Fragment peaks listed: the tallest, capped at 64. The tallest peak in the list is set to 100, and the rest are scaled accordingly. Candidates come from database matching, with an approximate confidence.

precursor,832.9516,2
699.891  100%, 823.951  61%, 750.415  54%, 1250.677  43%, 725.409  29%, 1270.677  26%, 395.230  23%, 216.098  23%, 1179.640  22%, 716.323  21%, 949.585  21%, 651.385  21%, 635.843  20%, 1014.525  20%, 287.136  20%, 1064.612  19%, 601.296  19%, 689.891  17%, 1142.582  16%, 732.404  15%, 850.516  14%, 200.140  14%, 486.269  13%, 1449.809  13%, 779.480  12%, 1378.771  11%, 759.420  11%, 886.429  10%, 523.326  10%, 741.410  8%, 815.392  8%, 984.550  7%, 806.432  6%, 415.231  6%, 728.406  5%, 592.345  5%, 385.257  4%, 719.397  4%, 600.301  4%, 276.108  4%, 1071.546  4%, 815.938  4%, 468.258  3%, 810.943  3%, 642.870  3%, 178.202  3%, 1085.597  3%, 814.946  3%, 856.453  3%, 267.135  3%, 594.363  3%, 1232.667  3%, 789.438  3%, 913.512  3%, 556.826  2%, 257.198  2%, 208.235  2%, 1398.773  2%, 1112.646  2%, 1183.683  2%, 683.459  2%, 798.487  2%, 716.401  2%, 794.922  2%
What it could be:
1. SQAKADDVAKGAKKTF [99%]
Mods: none | Elemental formula: C72H121N21O24 | Calculated monoisotopic mass: 1663.8893 Da | Share of listed intensity explained: 88% | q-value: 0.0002 | Protein match: Uncharacterized protein (LOC112281944, A9RJU4) | Precursor neutral mass: 1663.889 Da | Order not shown by the fragments: none
Assigned peaks: 699.89 (b14++), 823.95 (parent-H2O++), 750.42 (b15++), 1250.68 (y12), 725.41 (y14++), 1270.68 (b13), 395.23 (y3), 216.10 (b2), 1179.64 (y11), 716.32 (b7), 949.59 (y9), 651.39 (y6), 635.84 (b13++), 1014.53 (b10), 287.14 (b3), 1064.61 (y10), 601.30 (b6), 689.89 (y13++), 1142.58 (b12), 850.52 (y8), 200.14 (internal-AK), 486.27 (b5), 1449.81 (y14), 779.48 (y7), 1378.77 (y13), 886.43 (b9), 523.33 (y4), 741.41 (b15-H2O++), 815.39 (b8), 415.23 (b4), 385.26 (internal-KGAK), 1071.55 (b11), 468.26 (b5-H2O), 267.14 (y2), 594.36 (y5), 1232.67 (y12-H2O), 789.44 (y15++), 257.20 (internal-KK), 1398.77 (b14), 716.40 (y14-H2O++)

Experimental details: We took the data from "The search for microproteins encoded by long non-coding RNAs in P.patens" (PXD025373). The sample derives from Physcomitrium patens. Peptidomic mass spectrometry of the moss Physcomitrella patens was used to validate translation of small open reading frames predicted in long non-coding RNAs. Experimental condition: material: gametophore; extract: endogenous peptides. The spectra come from peptides that were not subjected to protease digestion. Setup: Q Exactive HF, HCD.